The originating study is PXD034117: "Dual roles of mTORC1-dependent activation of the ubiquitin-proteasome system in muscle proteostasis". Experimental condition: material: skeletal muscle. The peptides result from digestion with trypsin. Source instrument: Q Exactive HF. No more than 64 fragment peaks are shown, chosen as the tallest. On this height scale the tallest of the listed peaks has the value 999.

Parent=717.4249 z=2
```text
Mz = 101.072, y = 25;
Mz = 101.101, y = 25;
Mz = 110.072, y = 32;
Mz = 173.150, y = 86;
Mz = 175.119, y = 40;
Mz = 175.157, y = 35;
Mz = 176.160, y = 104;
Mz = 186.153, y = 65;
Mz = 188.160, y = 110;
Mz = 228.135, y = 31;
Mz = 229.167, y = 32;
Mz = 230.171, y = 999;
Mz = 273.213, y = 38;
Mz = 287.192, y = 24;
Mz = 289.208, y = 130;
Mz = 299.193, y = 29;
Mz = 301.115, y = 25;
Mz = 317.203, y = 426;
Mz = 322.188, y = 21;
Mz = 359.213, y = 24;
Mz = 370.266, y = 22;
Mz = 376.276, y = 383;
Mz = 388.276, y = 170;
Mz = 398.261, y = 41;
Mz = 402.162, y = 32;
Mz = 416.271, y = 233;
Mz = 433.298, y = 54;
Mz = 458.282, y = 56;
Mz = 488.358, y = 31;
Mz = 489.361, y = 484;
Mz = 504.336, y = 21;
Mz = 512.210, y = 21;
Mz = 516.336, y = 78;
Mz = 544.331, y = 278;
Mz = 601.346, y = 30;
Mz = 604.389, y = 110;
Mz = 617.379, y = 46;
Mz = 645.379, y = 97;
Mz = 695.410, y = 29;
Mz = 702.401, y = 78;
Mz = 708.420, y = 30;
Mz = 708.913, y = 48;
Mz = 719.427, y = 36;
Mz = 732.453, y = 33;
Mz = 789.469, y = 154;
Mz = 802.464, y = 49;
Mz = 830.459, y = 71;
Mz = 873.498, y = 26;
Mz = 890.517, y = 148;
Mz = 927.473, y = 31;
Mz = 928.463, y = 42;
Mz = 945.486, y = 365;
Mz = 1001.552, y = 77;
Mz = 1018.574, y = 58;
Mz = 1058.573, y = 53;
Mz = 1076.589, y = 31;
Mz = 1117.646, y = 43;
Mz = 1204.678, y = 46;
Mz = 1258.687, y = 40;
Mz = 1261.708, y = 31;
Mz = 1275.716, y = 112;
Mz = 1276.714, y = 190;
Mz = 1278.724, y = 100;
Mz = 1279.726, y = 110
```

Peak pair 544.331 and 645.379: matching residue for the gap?
Gap 101.048: threonine (T), residue mass 101.048.

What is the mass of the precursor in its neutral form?
1432.835 Da, obtained as 2 × (m/z − 1.00728).

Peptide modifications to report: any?
Yes; a TMT 6/10/11-plex tag on the N-terminus and a TMT 6/10/11-plex tag on K9.

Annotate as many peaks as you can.
101.072 (imm. Q) | 228.135 (int(VQ)) | 230.171 (intact tag) | 289.208 (a1) | 301.115 (int(GQD)) | 317.203 (b1) | 376.276 (y1) | 388.276 (a2) | 398.261 (b2-H2O) | 402.162 (int(TGQD)) | 416.271 (b2) | 489.361 (y2) | 516.336 (a3) | 544.331 (b3) | 604.389 (y3) | 645.379 (b4) | 702.401 (b5) | 708.420 (parent-H2O^2) | 708.913 (parent-NH3^2) | 732.453 (y4) | 789.469 (y5) | 802.464 (a6) | 830.459 (b6) | 873.498 (y6-NH3) | 890.517 (y6) | 927.473 (b7-H2O) | 928.463 (b7-NH3) | 945.486 (b7) | 1001.552 (y7-NH3) | 1018.574 (y7) | 1058.573 (b8) | 1117.646 (y8)

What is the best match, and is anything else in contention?
[TMT6plex]-SVQTGQDLK[TMT6plex] 0.99

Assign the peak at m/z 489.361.
The ion observed at m/z 489.361 is y2. It represents the last 2 residues (LK), charge 1+.

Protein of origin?
Translation initiation factor eIF2B subunit alpha (Eif2b1, Q99LC8), residues 259 to 267.

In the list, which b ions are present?
b1, b2, b3, b4, b5, b6, b7 and b8.